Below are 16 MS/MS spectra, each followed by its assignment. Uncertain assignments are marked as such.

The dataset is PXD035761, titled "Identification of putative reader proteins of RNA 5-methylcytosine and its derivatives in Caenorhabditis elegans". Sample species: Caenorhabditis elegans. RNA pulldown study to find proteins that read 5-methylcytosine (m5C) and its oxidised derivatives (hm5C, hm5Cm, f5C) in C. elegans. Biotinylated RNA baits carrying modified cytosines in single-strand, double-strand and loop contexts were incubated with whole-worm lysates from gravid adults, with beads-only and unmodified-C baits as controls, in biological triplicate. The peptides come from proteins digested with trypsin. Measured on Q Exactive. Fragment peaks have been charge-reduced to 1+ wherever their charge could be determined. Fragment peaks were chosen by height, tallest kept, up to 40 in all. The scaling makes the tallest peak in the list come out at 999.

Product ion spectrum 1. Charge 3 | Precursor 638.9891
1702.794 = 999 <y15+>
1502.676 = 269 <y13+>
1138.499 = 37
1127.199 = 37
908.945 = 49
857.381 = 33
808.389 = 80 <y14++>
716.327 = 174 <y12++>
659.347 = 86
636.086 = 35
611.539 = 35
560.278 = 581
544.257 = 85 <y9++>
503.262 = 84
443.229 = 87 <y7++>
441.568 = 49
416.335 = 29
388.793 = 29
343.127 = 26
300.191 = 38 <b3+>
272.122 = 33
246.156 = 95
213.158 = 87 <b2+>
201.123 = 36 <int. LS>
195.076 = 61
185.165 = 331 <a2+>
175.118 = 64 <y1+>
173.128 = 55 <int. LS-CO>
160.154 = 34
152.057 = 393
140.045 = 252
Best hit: VLSLATQDSDNPDLRDR
Match probability: 90%
Next best: none in contention

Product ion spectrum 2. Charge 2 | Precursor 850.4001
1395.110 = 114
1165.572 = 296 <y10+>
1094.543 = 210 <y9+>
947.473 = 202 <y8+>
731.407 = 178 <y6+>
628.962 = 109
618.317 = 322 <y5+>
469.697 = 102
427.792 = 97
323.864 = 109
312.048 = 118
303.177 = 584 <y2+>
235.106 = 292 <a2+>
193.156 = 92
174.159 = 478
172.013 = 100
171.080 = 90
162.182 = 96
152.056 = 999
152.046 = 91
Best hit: DFGTNAFTDISLDQR
Match probability: 90%
Next best: none in contention

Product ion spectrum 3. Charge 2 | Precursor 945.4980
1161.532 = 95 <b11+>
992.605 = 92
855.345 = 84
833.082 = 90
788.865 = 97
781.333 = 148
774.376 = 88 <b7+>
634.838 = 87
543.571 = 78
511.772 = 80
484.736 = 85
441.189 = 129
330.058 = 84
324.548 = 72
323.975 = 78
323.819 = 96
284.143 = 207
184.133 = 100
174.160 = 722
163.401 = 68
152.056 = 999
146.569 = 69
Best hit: MLAESLESGNEKVELLK
Match probability: 40%
Next best: none in contention

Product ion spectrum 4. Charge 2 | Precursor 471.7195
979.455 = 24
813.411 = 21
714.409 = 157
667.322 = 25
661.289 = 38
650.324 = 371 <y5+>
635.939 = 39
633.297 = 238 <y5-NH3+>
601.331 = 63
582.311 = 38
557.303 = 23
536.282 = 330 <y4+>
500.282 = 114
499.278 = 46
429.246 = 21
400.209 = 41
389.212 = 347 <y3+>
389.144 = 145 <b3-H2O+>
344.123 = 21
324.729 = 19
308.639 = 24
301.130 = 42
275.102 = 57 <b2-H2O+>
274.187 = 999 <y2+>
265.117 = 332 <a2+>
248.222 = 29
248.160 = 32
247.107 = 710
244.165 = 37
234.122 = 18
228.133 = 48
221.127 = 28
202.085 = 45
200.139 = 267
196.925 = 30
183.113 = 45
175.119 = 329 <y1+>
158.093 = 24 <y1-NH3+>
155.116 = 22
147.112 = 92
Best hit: EYNFDVR
Match probability: 95%
Next best: none in contention

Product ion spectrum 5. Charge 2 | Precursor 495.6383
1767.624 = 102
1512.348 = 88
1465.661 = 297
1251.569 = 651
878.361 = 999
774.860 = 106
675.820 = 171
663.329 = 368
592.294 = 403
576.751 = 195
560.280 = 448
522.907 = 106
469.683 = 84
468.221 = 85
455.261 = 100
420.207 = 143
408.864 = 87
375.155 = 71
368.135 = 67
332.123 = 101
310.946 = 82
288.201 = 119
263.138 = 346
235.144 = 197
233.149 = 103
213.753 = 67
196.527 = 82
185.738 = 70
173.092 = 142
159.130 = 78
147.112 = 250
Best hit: unknown

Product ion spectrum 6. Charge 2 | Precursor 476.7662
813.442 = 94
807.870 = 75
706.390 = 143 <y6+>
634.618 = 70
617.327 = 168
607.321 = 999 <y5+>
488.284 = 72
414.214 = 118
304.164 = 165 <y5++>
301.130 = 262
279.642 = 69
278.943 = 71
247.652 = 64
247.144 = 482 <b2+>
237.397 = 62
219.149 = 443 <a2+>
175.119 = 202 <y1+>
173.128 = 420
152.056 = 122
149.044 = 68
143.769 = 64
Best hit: VFVPFSTR
Match probability: 60%
Next best: none in contention

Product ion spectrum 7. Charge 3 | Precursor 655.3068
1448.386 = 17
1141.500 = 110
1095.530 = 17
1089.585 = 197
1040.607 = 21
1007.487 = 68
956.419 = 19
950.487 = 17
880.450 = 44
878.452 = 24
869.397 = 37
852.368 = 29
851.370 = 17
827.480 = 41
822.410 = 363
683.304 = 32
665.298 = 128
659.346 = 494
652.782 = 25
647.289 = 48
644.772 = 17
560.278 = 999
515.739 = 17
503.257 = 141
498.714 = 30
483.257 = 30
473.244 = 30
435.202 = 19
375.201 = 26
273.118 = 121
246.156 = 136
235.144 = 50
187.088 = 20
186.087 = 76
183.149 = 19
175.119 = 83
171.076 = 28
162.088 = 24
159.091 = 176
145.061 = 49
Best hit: unassigned

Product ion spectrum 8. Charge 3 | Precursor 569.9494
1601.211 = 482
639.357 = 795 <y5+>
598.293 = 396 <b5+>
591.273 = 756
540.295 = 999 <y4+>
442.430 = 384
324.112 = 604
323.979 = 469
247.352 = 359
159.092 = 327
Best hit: KPNEEDINEVFAFR
Match probability: 60%
Next best: none in contention

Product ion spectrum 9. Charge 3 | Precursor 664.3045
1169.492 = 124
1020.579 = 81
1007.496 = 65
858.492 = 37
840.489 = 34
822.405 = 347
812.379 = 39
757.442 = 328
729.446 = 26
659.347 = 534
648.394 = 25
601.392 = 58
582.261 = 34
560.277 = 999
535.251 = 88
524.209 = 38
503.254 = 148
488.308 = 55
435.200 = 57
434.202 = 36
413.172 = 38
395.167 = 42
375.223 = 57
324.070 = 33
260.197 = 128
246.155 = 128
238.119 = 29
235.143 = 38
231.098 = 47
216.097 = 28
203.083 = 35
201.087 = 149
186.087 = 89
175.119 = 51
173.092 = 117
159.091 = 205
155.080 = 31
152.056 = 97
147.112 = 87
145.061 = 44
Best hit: no reliable match

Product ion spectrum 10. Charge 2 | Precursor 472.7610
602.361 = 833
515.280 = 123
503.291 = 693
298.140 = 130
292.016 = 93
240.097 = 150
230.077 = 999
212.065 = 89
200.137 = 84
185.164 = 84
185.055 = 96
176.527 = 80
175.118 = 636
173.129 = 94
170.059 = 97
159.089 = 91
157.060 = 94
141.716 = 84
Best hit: no confident match

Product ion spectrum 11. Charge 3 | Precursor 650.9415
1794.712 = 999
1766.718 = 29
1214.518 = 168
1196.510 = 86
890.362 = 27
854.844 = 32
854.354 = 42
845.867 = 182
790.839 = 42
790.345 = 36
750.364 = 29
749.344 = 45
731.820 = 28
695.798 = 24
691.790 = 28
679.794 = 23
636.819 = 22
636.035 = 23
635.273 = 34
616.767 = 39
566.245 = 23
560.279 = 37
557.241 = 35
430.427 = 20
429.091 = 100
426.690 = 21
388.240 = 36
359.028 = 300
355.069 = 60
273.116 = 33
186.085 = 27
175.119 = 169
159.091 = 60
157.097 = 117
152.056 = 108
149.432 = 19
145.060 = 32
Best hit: not identified

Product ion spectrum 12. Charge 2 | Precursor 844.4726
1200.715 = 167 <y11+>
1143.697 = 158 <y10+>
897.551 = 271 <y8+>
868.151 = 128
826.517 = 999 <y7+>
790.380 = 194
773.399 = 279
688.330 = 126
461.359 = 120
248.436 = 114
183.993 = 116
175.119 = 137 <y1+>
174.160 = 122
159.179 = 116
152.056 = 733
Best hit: GVTETGFVAPTVLQIR
Match probability: 90%
Next best: none in contention

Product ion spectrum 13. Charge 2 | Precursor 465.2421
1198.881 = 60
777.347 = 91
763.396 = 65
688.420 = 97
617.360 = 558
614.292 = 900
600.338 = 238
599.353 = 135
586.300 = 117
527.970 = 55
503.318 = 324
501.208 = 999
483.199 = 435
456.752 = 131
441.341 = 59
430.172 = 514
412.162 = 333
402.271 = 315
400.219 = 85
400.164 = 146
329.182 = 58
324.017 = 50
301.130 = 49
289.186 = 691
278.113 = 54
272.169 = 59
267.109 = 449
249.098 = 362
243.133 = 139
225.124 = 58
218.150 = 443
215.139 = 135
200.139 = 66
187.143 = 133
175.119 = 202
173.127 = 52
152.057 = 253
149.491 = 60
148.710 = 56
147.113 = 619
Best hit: not identified

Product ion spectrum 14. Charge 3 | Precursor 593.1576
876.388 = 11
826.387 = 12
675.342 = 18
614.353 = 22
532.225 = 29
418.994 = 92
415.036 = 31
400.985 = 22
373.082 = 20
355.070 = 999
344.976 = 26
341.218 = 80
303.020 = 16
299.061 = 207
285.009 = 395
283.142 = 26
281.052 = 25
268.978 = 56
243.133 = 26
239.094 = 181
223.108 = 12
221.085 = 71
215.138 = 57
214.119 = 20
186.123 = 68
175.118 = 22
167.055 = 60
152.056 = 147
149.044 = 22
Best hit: no peptide assigned

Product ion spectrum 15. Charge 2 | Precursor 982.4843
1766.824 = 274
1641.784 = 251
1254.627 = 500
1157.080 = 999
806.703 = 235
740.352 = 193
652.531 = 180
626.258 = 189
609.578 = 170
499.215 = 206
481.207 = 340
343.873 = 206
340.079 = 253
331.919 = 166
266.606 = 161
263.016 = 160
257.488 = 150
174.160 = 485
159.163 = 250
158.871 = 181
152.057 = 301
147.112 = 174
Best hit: unassigned

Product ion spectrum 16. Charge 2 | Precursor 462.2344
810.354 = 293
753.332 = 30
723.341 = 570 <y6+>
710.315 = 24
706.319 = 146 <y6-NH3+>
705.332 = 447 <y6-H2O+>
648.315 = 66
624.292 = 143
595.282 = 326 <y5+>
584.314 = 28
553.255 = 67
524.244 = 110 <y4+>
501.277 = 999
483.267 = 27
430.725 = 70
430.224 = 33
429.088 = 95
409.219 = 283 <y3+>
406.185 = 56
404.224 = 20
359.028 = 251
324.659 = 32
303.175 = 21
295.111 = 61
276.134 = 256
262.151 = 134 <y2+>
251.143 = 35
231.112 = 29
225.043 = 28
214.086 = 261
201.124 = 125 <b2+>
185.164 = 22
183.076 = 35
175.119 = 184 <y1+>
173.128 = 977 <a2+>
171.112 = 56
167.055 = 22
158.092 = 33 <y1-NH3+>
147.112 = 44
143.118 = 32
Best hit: SIQADFSR
Match probability: 95%
Next best: none in contention